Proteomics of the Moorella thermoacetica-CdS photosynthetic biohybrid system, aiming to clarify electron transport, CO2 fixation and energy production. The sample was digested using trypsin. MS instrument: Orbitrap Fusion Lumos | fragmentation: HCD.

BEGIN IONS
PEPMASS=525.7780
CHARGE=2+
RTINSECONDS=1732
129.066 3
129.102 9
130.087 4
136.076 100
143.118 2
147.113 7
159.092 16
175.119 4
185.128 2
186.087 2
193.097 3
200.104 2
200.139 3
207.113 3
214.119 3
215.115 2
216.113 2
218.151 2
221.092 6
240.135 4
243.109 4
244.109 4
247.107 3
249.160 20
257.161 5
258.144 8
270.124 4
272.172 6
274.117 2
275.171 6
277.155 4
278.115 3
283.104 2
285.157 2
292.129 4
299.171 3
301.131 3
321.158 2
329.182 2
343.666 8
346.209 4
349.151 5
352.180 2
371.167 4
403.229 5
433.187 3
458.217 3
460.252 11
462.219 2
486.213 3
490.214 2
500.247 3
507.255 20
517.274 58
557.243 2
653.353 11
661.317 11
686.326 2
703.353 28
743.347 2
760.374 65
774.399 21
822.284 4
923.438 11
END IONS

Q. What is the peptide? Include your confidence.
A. YIIGQEEAK [good, 95%]

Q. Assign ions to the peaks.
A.
- imm. Y, 136.076
- y7, 774.399
- a2, 249.160
- y6, 661.317
- y1-H2O, 129.102
- y1, 147.113
- y1-NH3, 130.087
- b2, 277.155
- y2-H2O, 200.139
- int(IGQ), 299.171
- int(GQ), 186.087
- y3-H2O, 329.182
- y2, 218.151